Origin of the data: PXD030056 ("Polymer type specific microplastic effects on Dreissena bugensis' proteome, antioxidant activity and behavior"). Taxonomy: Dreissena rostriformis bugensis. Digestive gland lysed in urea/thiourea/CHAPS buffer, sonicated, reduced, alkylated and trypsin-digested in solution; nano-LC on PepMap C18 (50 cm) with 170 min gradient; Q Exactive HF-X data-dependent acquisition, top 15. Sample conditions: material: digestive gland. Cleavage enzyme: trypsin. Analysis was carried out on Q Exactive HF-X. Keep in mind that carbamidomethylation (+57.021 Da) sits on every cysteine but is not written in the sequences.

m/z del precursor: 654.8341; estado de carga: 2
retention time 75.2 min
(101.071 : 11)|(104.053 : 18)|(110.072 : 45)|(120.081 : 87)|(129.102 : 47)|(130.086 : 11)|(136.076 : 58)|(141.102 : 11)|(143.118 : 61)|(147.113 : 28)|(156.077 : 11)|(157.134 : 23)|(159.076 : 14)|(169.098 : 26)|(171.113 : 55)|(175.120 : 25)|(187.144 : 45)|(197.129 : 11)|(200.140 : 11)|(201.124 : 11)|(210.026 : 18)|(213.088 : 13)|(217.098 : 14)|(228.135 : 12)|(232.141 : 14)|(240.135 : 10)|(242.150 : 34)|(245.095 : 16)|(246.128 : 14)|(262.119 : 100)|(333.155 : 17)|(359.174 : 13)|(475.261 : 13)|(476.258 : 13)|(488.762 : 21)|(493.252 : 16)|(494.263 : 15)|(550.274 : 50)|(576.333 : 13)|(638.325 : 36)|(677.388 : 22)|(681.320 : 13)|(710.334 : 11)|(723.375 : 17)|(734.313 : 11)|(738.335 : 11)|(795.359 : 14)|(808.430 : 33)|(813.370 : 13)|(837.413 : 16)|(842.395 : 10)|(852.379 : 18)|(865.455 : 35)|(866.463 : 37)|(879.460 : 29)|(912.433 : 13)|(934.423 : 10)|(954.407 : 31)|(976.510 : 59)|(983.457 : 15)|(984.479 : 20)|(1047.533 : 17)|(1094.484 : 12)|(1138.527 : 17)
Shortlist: {"FNAPAMTSGATLK": "99%"}
Mods: none
Elemental formula: C57H93N15O18S
Calculated monoisotopic mass: 1307.6544 Da
Error: -0.6 ppm
Share of listed intensity explained: 34%
Bonds covered: 7 of 12
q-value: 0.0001
Precursor neutral mass: 1307.654 Da
Peak annotations: b2 = 262.119, Imm-F = 120.081, y10 = 976.510, y1-H2O = 129.102, y8 = 808.430, y9 = 879.460, y1 = 147.113, y7 = 677.388, y10++ = 488.762, Imm-M = 104.053, b3 = 333.155, y11 = 1047.533, b2-NH3 = 245.095, y6 = 576.333, y1-NH3 = 130.086, int. APA = 240.135